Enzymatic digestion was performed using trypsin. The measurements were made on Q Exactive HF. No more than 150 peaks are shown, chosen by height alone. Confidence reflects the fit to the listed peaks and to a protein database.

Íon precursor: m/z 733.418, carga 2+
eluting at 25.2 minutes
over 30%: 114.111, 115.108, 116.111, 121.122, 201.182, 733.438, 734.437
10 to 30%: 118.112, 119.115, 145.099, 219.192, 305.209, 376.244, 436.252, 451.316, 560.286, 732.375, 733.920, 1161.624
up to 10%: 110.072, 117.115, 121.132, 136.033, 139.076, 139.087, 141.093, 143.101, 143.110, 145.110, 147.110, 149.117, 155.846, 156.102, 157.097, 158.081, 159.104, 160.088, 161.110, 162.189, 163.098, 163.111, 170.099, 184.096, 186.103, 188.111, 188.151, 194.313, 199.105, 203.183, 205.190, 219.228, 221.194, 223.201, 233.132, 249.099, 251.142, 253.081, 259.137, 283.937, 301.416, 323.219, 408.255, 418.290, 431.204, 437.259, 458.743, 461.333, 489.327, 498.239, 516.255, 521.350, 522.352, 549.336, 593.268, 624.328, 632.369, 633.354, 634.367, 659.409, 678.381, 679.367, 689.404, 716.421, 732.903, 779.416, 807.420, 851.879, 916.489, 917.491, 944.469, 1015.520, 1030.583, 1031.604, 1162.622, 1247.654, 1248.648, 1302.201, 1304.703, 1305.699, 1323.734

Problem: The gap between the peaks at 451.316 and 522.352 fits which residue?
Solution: Peak-to-peak difference 71.036; matches alanine (A), residue mass 71.037.

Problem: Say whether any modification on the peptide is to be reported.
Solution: Affirmative: an iTRAQ 8-plex tag on the N-terminus and an iTRAQ 8-plex tag on K7.

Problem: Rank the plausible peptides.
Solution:
* [iTRAQ8plex]-MLEEHAK[iTRAQ8plex] [98%]

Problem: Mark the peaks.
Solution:
- Imm-H, 110.072
- reporter, 114.111
- reporter, 115.108
- reporter, 116.111
- reporter, 117.115
- reporter, 118.112
- reporter, 119.115
- reporter, 121.122
- intact tag, 305.209
- a1, 408.255
- b1, 436.252
- b1 isotope, 437.259
- y1, 451.316
- a2, 521.350
- y2, 522.352
- b2, 549.336
- y3, 659.409
- b3, 678.381
- b4, 807.420
- a5, 916.489
- y5, 917.491
- b5, 944.469
- b6, 1015.520
- y6, 1030.583